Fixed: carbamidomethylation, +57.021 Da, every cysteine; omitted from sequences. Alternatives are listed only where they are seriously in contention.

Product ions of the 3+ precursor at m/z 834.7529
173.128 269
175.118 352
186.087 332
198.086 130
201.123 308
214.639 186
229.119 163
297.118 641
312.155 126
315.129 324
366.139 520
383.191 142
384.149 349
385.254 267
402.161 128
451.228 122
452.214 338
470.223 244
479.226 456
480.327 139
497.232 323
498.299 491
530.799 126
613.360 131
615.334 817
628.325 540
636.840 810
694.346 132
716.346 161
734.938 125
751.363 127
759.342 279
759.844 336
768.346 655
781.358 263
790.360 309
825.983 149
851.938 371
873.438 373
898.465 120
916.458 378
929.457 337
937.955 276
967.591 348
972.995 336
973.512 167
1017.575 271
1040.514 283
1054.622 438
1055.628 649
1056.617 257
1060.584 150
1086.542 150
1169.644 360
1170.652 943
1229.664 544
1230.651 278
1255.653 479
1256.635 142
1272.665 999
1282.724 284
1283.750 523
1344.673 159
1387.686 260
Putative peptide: EGQSLLEGTSIDPDATTRGQQK[Carbamyl]K (prob. 0.30) or none of these (prob. 0.70)
Neutral mass: 2501.237 Da
Labelled peaks: 297.118 -> b3-H2O+ | 315.129 -> b3+ | 384.149 -> b4-H2O+ | 402.161 -> b4+ | 497.232 -> b5-H2O+ | 530.799 -> y9++ | 628.325 -> b6+ | 636.840 -> y11++ | 694.346 -> y12++ | 873.438 -> y16++ | 929.457 -> y17-NH3++ | 937.955 -> y17++ | 1060.584 -> y9+ | 1255.653 -> y11-NH3+ | 1272.665 -> y11+ | 1387.686 -> y12+

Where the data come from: Species of origin: Dreissena polymorpha. The protease used was trypsin. The peptides were measured on Q Exactive HF.